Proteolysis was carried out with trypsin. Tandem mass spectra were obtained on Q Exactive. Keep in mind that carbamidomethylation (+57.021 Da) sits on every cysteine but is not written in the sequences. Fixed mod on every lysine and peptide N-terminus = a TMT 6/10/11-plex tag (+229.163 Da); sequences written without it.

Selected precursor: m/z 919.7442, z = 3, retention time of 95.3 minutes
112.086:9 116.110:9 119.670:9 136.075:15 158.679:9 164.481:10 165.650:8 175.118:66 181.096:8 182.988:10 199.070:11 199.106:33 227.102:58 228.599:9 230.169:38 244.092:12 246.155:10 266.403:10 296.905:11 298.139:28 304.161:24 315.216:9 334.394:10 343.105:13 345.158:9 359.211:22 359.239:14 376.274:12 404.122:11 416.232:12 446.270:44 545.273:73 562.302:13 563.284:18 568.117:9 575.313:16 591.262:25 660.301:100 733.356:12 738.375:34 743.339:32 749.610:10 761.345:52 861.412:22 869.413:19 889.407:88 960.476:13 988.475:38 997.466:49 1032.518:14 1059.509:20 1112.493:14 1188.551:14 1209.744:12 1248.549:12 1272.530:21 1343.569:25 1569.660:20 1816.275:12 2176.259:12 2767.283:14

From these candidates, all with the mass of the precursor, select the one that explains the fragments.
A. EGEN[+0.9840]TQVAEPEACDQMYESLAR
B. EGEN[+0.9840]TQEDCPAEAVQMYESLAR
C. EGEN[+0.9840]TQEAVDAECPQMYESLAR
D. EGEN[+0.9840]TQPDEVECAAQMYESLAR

The answer is A.

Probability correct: 99%
Fragment ions:
Imm-R-NH3	112.086
Imm-Y	136.075
y1	175.118
internal-EP-CO	199.106
internal-EP	227.102
cleaved tag	230.169
internal-DQ	244.092
y2	246.155
internal-AEP	298.139
b1	359.211
y3	359.239
internal-CDQ	404.122
b2	416.232
y4	446.270
b3	545.273
y5	575.313
b4	660.301
a5	733.356
y6	738.375
b5-H2O	743.339
b5	761.345
a6	861.412
y7	869.413
b6	889.407
a7	960.476
b7	988.475
y8	997.466
b8	1059.509
y9	1112.493
b9	1188.551
y10	1272.530
y11	1343.569
y13	1569.660